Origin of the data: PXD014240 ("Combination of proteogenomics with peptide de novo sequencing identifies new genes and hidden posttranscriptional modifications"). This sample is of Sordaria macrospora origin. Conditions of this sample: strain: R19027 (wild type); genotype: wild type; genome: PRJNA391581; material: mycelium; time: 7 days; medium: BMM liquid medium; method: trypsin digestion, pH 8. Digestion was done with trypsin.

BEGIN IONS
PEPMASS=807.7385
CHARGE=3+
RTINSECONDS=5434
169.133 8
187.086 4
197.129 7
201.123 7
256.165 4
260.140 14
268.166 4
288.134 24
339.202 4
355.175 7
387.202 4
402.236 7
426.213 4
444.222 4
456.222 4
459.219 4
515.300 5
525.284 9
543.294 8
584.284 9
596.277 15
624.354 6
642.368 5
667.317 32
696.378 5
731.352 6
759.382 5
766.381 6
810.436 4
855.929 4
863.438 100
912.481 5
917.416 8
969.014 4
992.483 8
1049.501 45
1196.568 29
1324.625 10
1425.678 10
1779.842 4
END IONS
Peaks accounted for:
596.277  y5
667.317  y6
766.381  y7
863.438  y8
992.483  y9
1049.501  y10
1196.568  y11
1324.625  y12
1425.678  y13
1779.842  y16
288.134  b2
387.202  b3
444.222  b4
543.294  b5
642.368  b6
426.213  b4-H2O
525.284  b5-H2O
624.354  b6-H2O
260.140  a2
515.300  a5
169.133  internal-VP-CO
197.129  internal-VP
256.165  internal-VGV
268.166  internal-VPA
355.175  internal-PAW
456.222  internal-PAWT
584.284  internal-PAWTQ
731.352  internal-PAWTQF
Match: TWVGVVPAWTQFGEPVAGSYNR
Estimated probability: 0.99
Mods: none | Molecular formula: C113H161N29O31 | Intensity explained: 87% | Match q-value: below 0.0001 | Organism: Sordaria macrospora | Residues the ladder does not order: T1-W2, P7-W9, G18-R22